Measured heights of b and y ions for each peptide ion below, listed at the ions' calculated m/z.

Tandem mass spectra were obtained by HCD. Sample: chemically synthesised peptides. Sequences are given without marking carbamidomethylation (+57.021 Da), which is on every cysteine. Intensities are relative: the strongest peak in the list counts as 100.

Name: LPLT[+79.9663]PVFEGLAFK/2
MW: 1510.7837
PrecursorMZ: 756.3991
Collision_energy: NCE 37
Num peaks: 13
147.113 41 y1
211.144 54 b2
294.181 100 y2
324.228 3 b3
365.218 30 y3
478.302 6 y4
504.282 4 y9++
535.324 21 y5
664.366 15 y6
699.857 5 y12++
811.435 34 y7
910.503 18 y8
1007.556 65 y9

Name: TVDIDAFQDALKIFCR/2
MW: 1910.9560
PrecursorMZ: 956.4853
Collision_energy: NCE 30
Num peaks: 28
175.119 16 y1
201.123 49 b2
316.150 100 b3
335.150 19 y2
429.234 11 b4
482.218 62 y3
544.261 17 b5
575.805 7 y9++
595.302 46 y4
615.298 18 b6
684.858 48 y11++
723.397 40 y5
742.372 29 y12++
762.367 4 b7
798.914 33 y13++
836.481 19 y6
856.427 56 y14++
890.425 2 b8
905.961 3 y15++
907.518 48 y7
1005.452 11 b9
1022.545 50 y8
1150.604 62 y9
1297.672 54 y10
1368.709 28 y11
1430.753 11 b13
1483.736 43 y12
1711.847 4 y14

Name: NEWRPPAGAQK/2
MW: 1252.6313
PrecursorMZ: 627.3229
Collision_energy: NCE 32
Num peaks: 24
147.113 66 y1
244.093 44 b2
275.171 23 y2
346.208 11 y3
403.230 19 y4
426.212 2 b7++
430.172 10 b3
454.722 6 b8++
474.267 4 y5
490.241 9 b9++
505.780 100 y9++
554.270 4 b10++
570.301 21 y10++
571.320 8 y6
586.273 75 b4
668.373 84 y7
683.326 3 b5
824.474 28 y8
851.416 16 b7
908.437 22 b8
979.474 85 b9
1010.553 43 y9
1107.533 59 b10
1139.596 3 y10

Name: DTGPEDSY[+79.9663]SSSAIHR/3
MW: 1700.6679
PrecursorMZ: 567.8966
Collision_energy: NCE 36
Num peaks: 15
156.593 8 y2++
175.119 100 y1
217.082 42 b2
312.178 96 y2
425.262 56 y3
496.299 57 y4
500.716 14 y8++
544.232 34 y9++
583.331 71 y5
601.746 32 y10++
670.363 54 y6
714.793 30 y12++
757.395 85 y7
1087.457 34 y9
1202.484 20 y10

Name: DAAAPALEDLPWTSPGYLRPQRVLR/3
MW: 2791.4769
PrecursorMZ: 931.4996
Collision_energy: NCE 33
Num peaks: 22
175.119 8 y1
187.071 66 b2
258.108 100 b3
288.203 2 y2
329.146 18 b4
387.271 2 y3
426.198 4 b5
497.235 3 b6
610.320 2 b7
677.907 7 y11++
721.423 5 y12++
768.484 4 y6
771.947 6 y13++
864.986 5 y14++
913.513 62 y15++
970.055 42 y16++
1027.568 16 y17++
1092.090 14 y18++
1148.632 10 y19++
1184.150 7 y20++
1232.677 35 y21++
1268.195 2 y22++

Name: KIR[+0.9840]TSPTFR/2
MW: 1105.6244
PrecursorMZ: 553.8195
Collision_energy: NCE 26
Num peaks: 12
175.119 6 y1
242.186 14 b2
399.271 5 b3
433.230 5 y7++
489.772 10 y8++
500.319 2 b4
520.288 14 y4
607.320 20 y5
708.367 100 y6
865.453 34 y7
932.520 1 b8
978.537 18 y8

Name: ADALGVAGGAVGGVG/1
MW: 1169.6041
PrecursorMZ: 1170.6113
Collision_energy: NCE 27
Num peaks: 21
258.108 4 b3
289.151 5 y4
388.219 8 y5
428.214 13 b5
459.256 3 y6
516.278 7 y7
527.282 41 b6
573.299 28 y8
598.320 35 b7
644.336 38 y9
655.341 21 b8
712.362 45 b9
743.405 4 y10
783.400 100 b10
800.426 15 y11
882.468 65 b11
913.510 6 y12
939.489 20 b12
984.547 2 y13
996.511 28 b13
1095.579 32 b14

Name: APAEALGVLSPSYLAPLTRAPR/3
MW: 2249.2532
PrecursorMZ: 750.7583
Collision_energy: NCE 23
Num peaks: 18
169.097 7 b2
240.134 7 b3
369.177 18 b4
440.214 18 b5
553.298 29 b6
610.320 7 b7
671.385 11 y12++
709.388 14 b8
714.902 32 y13++
771.444 54 y14++
820.978 21 y15++
822.472 7 b9
849.489 100 y16++
906.031 39 y17++
941.549 25 y18++
1006.070 11 y19++
1006.557 11 b11
1041.589 14 y20++

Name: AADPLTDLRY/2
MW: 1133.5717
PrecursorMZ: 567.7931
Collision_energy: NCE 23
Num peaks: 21
143.081 12 b2
182.081 3 y1
258.108 36 b3
338.182 2 y2
355.161 3 b4
439.243 100 y7++
451.266 6 y3
468.245 6 b5
477.256 8 b9++
496.756 59 y8++
532.275 2 y9++
566.293 9 y4
569.293 5 b6
667.341 18 y5
684.320 2 b7
780.425 7 y6
797.404 2 b8
877.478 54 y7
953.505 2 b9
992.505 20 y8
1063.542 1 y9

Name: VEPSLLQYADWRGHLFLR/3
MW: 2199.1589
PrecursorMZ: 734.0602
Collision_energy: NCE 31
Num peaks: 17
175.119 9 y1
229.118 31 b2
435.271 1 y3
526.287 1 b5
542.812 72 y8++
600.325 4 y9++
635.844 9 y10++
717.375 28 y11++
742.436 4 y6
781.405 41 y12++
837.947 43 y13++
894.489 29 y14++
930.493 3 b8
938.005 37 y15++
986.531 100 y16++
1051.052 2 y17++
1084.616 6 y8

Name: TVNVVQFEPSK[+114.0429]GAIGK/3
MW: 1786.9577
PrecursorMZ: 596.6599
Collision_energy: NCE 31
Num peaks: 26
147.113 5 y1
201.123 51 b2
204.134 22 y2
315.166 27 b3
317.218 7 y3
388.255 3 y4
414.235 14 b4
436.253 46 y8++
445.277 15 y5
500.775 1 y9++
513.303 5 b5
574.309 5 y10++
638.338 7 y11++
641.362 4 b6
672.351 1 b11++
687.415 6 y6
687.872 20 y12++
737.407 5 y13++
774.447 9 y7
788.430 3 b7
794.428 13 y14++
871.500 100 y8
1000.542 22 y9
1147.611 30 y10
1275.669 12 y11
1374.738 6 y12